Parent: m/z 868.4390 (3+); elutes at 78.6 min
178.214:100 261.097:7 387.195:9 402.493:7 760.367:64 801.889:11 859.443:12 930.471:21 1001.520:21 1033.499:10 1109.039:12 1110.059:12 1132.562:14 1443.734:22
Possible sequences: {"GSK[+114.0429]GDC[+57.0215]TVLKPTLMAAVPEIMDR": "75%", "GSKGDC[+57.0215]TVLK[+114.0429]PTLMAAVPEIMDR": "10%"}
From protein: Long-chain-fatty-acid--CoA ligase 4 (ACSL4, O60488)
Position in protein: 358-380
Organism: Homo sapiens
Measured neutral mass: 2602.295 Da
Interpreted peaks under the best match: 387.195 is b3 | 760.367 is y6 | 801.889 is b14²⁺ | 859.443 is y7 | 930.471 is y8 | 1001.520 is y9 | 1109.039 is y20²⁺ | 1132.562 is y10 | 1443.734 is y13

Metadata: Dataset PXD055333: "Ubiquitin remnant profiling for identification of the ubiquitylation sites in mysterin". The specimen is from Homo sapiens. Recorded for this sample: strain: HEK293T; material: cells; genotype: mysterin wild type overexpression; extract: K-ε-GG ubiquitin remnant peptide enrichment. Protein digestion was performed with trypsin. MS instrument: Orbitrap Fusion Lumos | fragmentation: HCD.